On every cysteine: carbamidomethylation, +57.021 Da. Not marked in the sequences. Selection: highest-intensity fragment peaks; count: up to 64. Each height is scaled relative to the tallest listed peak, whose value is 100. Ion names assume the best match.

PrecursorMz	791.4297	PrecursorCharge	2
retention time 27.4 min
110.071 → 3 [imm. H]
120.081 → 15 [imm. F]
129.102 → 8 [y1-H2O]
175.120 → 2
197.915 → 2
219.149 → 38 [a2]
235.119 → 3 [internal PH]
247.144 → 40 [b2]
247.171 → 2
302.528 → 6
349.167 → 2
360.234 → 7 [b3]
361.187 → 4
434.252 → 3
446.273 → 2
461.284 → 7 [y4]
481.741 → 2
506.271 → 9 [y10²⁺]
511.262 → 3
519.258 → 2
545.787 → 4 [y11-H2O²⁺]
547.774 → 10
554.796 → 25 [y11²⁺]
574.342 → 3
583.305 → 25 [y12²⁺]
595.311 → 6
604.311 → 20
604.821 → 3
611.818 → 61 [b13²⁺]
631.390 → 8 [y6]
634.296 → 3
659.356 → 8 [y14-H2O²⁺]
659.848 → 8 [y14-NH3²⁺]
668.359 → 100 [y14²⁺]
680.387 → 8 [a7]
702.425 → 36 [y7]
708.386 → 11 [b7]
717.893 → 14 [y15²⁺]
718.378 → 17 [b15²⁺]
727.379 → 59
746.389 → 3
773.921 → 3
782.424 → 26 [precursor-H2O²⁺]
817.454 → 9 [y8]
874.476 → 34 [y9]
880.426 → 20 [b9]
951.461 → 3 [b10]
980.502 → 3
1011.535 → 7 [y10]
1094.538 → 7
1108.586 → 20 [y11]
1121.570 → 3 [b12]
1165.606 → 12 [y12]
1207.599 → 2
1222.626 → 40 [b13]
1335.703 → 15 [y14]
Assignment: FVIGGPHGDAGLTGRK 0.99
Modified residues: none; Calculated monoisotopic mass: 1580.8423 Da; Precursor error: +1.6 ppm; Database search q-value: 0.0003; Stretches of unproven order: G11-L12, G14-R15

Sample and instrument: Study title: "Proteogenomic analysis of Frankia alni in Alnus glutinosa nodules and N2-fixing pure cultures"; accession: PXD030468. Pellets lysed in LDS buffer with bead-beating, short SDS-PAGE, single-band in-gel reduction, iodoacetamide alkylation and trypsin digestion. NanoLC C18 60 min gradient on a Q Exactive HF, Top20 data-dependent acquisition, spectral counting. Enzyme used for proteolysis: trypsin. What were the spectra measured on? Q Exactive HF.